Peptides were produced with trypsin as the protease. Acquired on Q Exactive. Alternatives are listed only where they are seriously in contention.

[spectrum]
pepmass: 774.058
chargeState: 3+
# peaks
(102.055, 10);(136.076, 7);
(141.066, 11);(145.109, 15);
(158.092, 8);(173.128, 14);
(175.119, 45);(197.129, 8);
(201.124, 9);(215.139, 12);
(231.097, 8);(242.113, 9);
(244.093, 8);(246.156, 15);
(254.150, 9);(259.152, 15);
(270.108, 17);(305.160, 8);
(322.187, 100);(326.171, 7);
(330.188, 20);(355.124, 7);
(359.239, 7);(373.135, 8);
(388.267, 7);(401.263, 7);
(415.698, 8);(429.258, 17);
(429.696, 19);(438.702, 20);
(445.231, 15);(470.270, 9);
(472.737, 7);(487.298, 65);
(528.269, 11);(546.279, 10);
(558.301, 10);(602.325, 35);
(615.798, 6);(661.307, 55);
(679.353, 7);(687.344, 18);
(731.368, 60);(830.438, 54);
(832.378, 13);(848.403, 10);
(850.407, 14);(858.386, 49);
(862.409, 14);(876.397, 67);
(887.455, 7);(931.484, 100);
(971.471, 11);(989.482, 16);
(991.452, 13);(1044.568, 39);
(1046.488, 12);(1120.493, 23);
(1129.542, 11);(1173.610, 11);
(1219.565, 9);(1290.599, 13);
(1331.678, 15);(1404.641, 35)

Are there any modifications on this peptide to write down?
Yes. What should be reported: an iTRAQ 4-plex tag on the N-terminus.

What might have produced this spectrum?
(itraq4)-WNTDNTLGTEITVEDQLAR, 98%

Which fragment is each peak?
175.119 (y1); 246.156 (y2); 359.239 (y3); 487.298 (y4); 602.325 (y5); 731.368 (y6); 830.438 (y7); 931.484 (y8); 1044.568 (y9); 1173.610 (y10); 1331.678 (y12); 445.231 (b2); 546.279 (b3); 661.307 (b4); 876.397 (b6); 989.482 (b7); 158.092 (y1-NH3); 470.270 (y4-NH3); 528.269 (b3-H2O); 858.386 (b6-H2O); 971.471 (b7-H2O); 1129.542 (b9-H2O); 848.403 (a6); 173.128 (int TV-CO); 197.129 (int TL-H2O); 201.124 (int TV); 215.139 (int TL); 231.097 (int TE); 244.093 (int DQ); 355.124 (int EDQ-H2O); 373.135 (int EDQ); 102.055 (Imm-E); 145.109 (intact tag)

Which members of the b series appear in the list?
b2, b3, b4, b6 and b7.